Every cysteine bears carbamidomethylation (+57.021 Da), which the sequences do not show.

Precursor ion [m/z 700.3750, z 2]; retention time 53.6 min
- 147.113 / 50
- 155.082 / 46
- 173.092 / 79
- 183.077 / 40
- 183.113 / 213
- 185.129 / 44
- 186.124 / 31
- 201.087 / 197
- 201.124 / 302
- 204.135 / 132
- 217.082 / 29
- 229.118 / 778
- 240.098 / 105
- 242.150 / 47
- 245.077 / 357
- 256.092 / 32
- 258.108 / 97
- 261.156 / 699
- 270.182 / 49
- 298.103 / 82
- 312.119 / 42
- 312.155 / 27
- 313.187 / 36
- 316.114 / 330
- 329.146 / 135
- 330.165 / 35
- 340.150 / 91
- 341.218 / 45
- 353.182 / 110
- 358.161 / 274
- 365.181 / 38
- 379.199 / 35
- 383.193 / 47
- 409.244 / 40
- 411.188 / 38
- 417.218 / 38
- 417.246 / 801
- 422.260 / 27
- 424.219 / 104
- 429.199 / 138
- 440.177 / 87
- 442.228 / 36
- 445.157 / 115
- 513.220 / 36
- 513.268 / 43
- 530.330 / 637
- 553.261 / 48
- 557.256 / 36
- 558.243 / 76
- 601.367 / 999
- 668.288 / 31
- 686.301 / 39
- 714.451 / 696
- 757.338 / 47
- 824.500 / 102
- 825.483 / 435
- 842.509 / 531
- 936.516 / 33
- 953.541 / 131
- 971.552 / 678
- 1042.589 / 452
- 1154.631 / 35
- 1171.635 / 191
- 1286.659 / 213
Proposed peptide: LDEAEQLALK[Formyl]GGK
Probability: 45%
Runners-up: LDEAEQIALK[Formyl]GGK (prob. 45%)
Peak identities (top candidate): 147.113 (y1), 173.092 (EA-28 internal), 183.077 (EA-18 internal), 185.129 (LA internal), 186.124 (y2-18), 201.087 (EA internal), 201.124 (a2), 204.135 (y2), 217.082 (DE-28 internal), 229.118 (b2), 240.098 (EQ-18 internal), 242.150 (QL internal), 245.077 (DE internal), 258.108 (EQ internal), 261.156 (y3), 270.182 (LK[Formyl] internal), 298.103 (DEA-18 internal), 313.187 (QLA internal), 316.114 (DEA internal), 329.146 (AEQ internal), 330.165 (a3), 340.150 (b3-18), 341.218 (ALK[Formyl] internal), 358.161 (b3), 411.188 (b4-18), 417.246 (y4), 429.199 (b4), 442.228 (AEQL internal), 445.157 (DEAE internal), 530.330 (y5), 558.243 (b5), 601.367 (y6), 668.288 (b6-18), 686.301 (b6), 714.451 (y7), 825.483 (y8-17), 842.509 (y8), 953.541 (y9-18), 971.552 (y9), 1042.589 (y10), 1171.635 (y11), 1286.659 (y12)

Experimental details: In terms of species, the sample is from Mus musculus. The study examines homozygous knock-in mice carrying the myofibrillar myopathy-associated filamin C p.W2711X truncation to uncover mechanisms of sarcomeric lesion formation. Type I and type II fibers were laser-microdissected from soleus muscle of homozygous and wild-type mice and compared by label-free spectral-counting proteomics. Recorded for this sample: material: soleus muscle fiber sarcoplasm, laser-microdissected; extract: tryptic digest. The enzyme used for digestion was trypsin. Tandem mass spectra were obtained on Q Exactive.